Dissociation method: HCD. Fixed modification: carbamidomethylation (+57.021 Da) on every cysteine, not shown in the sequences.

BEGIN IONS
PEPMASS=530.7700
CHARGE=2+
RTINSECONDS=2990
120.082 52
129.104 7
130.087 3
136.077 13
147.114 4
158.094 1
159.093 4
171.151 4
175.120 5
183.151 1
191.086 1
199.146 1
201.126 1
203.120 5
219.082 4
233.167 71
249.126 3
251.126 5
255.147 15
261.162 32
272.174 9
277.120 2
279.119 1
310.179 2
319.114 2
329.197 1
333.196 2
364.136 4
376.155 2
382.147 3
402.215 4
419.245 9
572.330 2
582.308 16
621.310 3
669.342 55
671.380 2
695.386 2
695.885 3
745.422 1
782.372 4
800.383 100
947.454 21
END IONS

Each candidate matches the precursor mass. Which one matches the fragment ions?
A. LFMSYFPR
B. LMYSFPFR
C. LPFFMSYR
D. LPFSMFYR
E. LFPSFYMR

Answer: A
The b and y ion matches total 8 for A, 3 for B, 2 for C, 2 for D and 4 for E.

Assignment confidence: fairly confident
Fragment annotation:
120.082,imm. F
136.077,imm. Y
158.094,y(1)-NH3
175.120,y(1)
191.086,MS-CO internal
219.082,MS internal
233.167,a(2)
251.126,FM-CO internal
255.147,y(2)-NH3
261.162,b(2)
272.174,y(2)
279.119,FM internal
364.136,MSY-H2O internal
382.147,MSY internal
402.215,y(3)-NH3
419.245,y(3)
582.308,y(4)
669.342,y(5)
782.372,y(6)-H2O
800.383,y(6)
947.454,y(7)